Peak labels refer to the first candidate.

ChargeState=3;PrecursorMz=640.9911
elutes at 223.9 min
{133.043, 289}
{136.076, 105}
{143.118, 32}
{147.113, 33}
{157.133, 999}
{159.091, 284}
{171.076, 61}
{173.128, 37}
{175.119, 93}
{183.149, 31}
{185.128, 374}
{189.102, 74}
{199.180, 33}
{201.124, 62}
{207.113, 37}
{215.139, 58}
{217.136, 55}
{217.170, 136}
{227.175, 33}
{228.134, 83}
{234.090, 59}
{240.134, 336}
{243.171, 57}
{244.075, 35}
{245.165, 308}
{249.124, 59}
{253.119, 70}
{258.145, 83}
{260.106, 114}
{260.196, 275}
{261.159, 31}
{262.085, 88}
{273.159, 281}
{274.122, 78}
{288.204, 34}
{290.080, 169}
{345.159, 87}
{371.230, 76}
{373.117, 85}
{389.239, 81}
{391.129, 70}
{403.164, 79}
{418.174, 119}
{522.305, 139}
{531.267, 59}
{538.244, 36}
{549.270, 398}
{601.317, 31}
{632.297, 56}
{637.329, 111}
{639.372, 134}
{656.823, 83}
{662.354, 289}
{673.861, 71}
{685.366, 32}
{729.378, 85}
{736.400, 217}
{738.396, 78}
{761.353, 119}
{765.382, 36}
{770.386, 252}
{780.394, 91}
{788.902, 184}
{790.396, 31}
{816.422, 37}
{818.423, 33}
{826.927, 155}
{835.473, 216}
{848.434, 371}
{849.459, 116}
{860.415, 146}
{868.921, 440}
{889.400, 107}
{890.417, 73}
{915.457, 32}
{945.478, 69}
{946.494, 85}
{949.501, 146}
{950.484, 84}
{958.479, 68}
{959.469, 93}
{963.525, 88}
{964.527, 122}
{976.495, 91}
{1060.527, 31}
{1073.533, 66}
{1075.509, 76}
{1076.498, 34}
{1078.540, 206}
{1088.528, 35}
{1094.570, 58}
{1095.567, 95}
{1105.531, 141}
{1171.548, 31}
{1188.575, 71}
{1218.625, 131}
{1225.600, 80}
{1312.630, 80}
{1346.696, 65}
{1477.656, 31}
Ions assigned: a2 at 157.133; y13++ at 868.921; y4 at 549.270; b2 at 185.128; y6 at 848.434; int(EK-H2O) at 240.134; y5 at 662.354; immonium C(cam) at 133.043; immonium W at 159.091; y2 at 260.196; y12++ at 788.902; int(C[Carbamidomethyl]E) at 290.080; y13-NH3++ at 860.415; y8 at 1105.531; y9 at 1218.625; int(C[Carbamidomethyl]EK) at 418.174; y7-NH3 at 959.469; y7 at 976.495; y12-NH3++ at 780.394; int(C[Carbamidomethyl]T) at 262.085; b3 at 345.159; int(C[Carbamidomethyl]TE-H2O) at 373.117; y11-H2O++ at 729.378; int(EK) at 258.145; y3 at 389.239; int(LC[Carbamidomethyl]E) at 403.164; int(LC[Carbamidomethyl]) at 274.122; y3-H2O at 371.230; y10++ at 673.861; int(C[Carbamidomethyl]TE) at 391.129; b8 at 945.478; y7-H2O at 958.479; b9 at 1073.533; y10 at 1346.696; int(C[Carbamidomethyl]T-CO) at 234.090; y4-H2O at 531.267; y2-NH3 at 243.171; b7 at 816.422; int(C[Carbamidomethyl]T-H2O) at 244.075
Peptide: ALC[Carbamidomethyl]TEKLEQWLC[Carbamidomethyl]EKL [confident, 99%]
Mods: carbamidomethylation on C3 and carbamidomethylation on C12 | Molecular formula: C84H137N21O26S2 | Theoretical neutral mass: 1919.9485 Da | Explained intensity: 56% | Backbone bonds with an ion: 11 of 14 | Protein: Alpha-lactalbumin (LALBA, P00709) | Position in protein: 128-142 | Protein's organism: Homo sapiens

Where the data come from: The sample analysed here came from Homo sapiens. Sample details: material: peripheral blood mononuclear cell nuclear extract; treatment: none (nuclear proteome); extract: nuclear extract, FASP digest; method: label-free, UPS2 spike-in. The fragmentation method was HCD.